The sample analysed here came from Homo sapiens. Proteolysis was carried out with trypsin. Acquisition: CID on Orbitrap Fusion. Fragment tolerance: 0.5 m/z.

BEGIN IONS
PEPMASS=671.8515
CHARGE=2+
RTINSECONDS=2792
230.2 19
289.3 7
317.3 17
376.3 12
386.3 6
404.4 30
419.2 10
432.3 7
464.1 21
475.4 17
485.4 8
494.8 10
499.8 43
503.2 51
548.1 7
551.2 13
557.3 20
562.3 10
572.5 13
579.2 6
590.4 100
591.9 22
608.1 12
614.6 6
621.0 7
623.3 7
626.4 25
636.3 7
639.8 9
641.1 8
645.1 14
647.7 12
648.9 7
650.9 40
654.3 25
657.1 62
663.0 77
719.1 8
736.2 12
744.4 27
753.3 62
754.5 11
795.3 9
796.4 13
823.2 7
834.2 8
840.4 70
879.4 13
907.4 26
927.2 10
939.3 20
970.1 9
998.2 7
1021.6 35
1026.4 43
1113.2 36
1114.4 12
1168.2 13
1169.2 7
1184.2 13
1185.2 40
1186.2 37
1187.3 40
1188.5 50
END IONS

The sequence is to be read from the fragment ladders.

Precursor record: m/z 671.8515 | charge 2+ | neutral mass 1341.688 Da.

y-ion series, C-terminus onward, starting at 19.018 (water plus a proton):
y? 753.3: +734.3 = a stretch that the mass alone does not identify
y? 840.4: +87.1 = S
y? 939.3: +98.9 = V
y? 1026.4: +87.1 = S
The last y ion falls 316.3 short of MH+, which corresponds to S with the terminal +229.16

Start at 1.007 (a proton) and follow the b series from the N-terminus:
b1 317.3: +316.3 = S with the terminal +229.16
b2 404.4: +87.1 = S
b3 503.2: +98.8 = V
b4 590.4: +87.2 = S
b6 744.4: +154.0 = a gap that fits G + P (order open)
b7 907.4: +163.0 = Y
b8 1021.6: +114.2 = N
Mass difference, last b ion to MH+ minus H2O: 303.1 = a gap that fits F + R, or M(+15.99) + R (order open)

From these steps alone: (tmt)-SSVS<154.0>YN<303.1>.

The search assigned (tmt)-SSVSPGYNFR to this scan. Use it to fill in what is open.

154.0: PG, 154.074 by calculation
303.1: FR, 303.170 by calculation
Whole peptide: calculated 1341.688 Da, measured 1341.688.

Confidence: very strong
Fragment annotation: 289.3 a1 | 317.3 b1 | 376.3 a2 | 386.3 b2-H2O | 404.4 b2 | 419.2 y3-NH3 | 475.4 a3 | 485.4 b3-H2O | 503.2 b3 | 562.3 a4 | 590.4 b4 | 663.0 prec-H2O^2 | 744.4 b6 | 753.3 y6 | 840.4 y7 | 907.4 b7 | 939.3 y8 | 1021.6 b8 | 1026.4 y9